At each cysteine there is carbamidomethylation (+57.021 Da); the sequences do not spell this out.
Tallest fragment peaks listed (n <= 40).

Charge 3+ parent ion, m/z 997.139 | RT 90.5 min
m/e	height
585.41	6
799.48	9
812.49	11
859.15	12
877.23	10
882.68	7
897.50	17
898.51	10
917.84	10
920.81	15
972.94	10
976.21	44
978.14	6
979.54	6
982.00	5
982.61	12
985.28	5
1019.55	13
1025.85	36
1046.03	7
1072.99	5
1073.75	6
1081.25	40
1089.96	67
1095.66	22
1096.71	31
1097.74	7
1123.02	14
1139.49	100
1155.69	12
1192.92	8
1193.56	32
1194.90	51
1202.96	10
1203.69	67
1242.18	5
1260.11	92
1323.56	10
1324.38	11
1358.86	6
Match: NDLQLQVQSEADSLADAEERCDQ[+0.9840]LIK (speculative, 30%); something else (fair, 70%)
Measured neutral mass: 2988.395 Da
Peaks accounted for: 882.68 [y15++]; 917.84 [y16++]; 920.81 [y24+++]; 982.61 [y17++]; 1025.85 [y18++]; 1089.96 [y19++]; 1139.49 [y20++]; 1155.69 [b10+]; 1203.69 [y21++]; 1260.11 [y22++]; 1323.56 [b12-H2O+]; 1324.38 [y23++]

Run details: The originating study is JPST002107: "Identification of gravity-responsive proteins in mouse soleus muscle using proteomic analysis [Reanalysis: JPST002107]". Sample source (organism): Mus musculus. Proteins were digested with trypsin. Acquisition: CID on LTQ Orbitrap Elite. The fragment scans are low resolution (about ±0.5 m/z).